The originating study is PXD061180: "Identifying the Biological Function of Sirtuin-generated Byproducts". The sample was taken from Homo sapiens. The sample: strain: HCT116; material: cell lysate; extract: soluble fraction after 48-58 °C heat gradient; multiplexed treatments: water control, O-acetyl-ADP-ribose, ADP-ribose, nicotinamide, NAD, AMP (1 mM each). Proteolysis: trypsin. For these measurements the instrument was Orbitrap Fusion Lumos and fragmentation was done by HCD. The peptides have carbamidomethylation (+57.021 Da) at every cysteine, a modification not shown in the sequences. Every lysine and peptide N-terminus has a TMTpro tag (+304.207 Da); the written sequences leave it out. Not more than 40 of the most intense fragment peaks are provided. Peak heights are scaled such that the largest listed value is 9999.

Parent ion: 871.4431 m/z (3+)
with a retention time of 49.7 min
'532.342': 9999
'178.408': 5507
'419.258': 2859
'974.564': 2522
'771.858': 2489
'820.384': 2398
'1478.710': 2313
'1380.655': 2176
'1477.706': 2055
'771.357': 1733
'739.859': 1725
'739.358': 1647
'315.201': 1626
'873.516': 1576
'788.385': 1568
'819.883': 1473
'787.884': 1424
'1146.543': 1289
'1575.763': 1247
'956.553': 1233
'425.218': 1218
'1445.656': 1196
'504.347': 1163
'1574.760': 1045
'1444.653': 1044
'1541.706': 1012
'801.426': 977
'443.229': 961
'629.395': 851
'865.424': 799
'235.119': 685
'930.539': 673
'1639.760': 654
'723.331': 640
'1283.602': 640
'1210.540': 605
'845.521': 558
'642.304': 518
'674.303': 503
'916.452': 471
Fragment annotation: 532.342 [b(2)], 419.258 [b(1)], 974.564 [b(6)], 771.858 [y(13)^2 13C], 820.384 [y(14)^2 13C], 1478.710 [y(13)-CH4SO 13C], 1380.655 [y(12)-CH4SO], 1477.706 [y(13)-CH4SO], 771.357 [y(13)^2], 739.859 [y(13)-CH4SO^2 13C], 739.358 [y(13)-CH4SO^2], 873.516 [b(5)], 788.385 [y(14)-CH4SO^2 13C], 819.883 [y(14)^2], 787.884 [y(14)-CH4SO^2], 1146.543 [y(10)-CH4SO], 1575.763 [y(14)-CH4SO 13C], 956.553 [b(6)-H2O], 1445.656 [y(12) 13C], 504.347 [a(2)], 1574.760 [y(14)-CH4SO], 1444.653 [y(12)], 1541.706 [y(13)], 801.426 [y(7)-CH4SO], 443.229 [PPFT internal], 629.395 [b(3)], 865.424 [y(7)], 235.119 [PH internal], 1283.602 [y(11)-CH4SO], 1210.540 [y(10)], 845.521 [a(5)], 642.304 [y(11)-CH4SO^2], 674.303 [y(11)^2], 916.452 [y(8)-CH4SO]
First choice: NLPPFTPPPHTEDSVYPM(+15.99)PR
Certainty: very high
Formula: C113[13C]7H179N27[15N]2O34S
Mass error: +0.4 ppm
Matched intensity: 84%
From protein: Nuclear cap-binding protein subunit 1 (NCBP1, Q09161)
Taxon: Homo sapiens
Peptide ends: one end was not made by the enzyme
Residues whose order the peaks leave open: P4-F5, T11-D13, S14-R20